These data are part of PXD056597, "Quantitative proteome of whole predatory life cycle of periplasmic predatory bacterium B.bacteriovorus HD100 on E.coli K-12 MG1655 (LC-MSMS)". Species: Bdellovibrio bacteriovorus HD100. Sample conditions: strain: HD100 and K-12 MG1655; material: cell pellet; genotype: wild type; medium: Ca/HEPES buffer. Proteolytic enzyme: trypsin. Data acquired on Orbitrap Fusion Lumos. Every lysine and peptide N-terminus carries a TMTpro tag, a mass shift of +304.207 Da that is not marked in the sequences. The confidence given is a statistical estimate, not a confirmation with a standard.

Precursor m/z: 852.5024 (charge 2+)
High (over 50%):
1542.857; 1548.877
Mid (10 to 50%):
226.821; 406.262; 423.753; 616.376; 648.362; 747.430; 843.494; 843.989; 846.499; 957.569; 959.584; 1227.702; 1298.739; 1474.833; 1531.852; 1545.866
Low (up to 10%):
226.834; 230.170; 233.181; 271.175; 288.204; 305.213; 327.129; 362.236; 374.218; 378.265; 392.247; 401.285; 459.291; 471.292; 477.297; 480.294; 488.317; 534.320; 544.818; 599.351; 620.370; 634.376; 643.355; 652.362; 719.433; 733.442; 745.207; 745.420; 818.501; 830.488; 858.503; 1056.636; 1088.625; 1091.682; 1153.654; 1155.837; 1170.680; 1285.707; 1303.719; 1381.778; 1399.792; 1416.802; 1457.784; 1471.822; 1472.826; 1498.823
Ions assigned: 271.175 is y2-NH3+, 288.204 is y2+, 305.213 is tag ion, 378.265 is a1+, 401.285 is y3+, 406.262 is b1+, 459.291 is b2-H2O+, 471.292 is y4-NH3+, 477.297 is b2+, 488.317 is y4+, 534.320 is b3+, 599.351 is y5-NH3+, 616.376 is y5+, 620.370 is a4+, 648.362 is b4+, 719.433 is a5+, 745.420 is y6+, 747.430 is b5+, 818.501 is a6+, 843.494 is parent-H2O++, 843.989 is parent-NH3++, 846.499 is b6+, 858.503 is y7+, 957.569 is y8+, 959.584 is b7+, 1056.636 is y9+, 1088.625 is b8+, 1153.654 is y10-NH3+, 1170.680 is y10+, 1227.702 is y11+, 1285.707 is b10-H2O+, 1298.739 is y12+, 1303.719 is b10+, 1416.802 is b11+
Peptide matches: {"TAGNVVIEQSLLR": 0.99}
Modified residues: only the fixed ones
Calculated monoisotopic mass: 1702.9902 Da
Error: +0.0 ppm
Matched intensity: 46%
Cleavages seen: 11 of 12
Protein: PilC bacterial type II secretion system protein (pilC, Q6MMW2)
Protein positions: 298-310
Taxon: Bdellovibrio bacteriovorus
Measured neutral mass: 1702.990 Da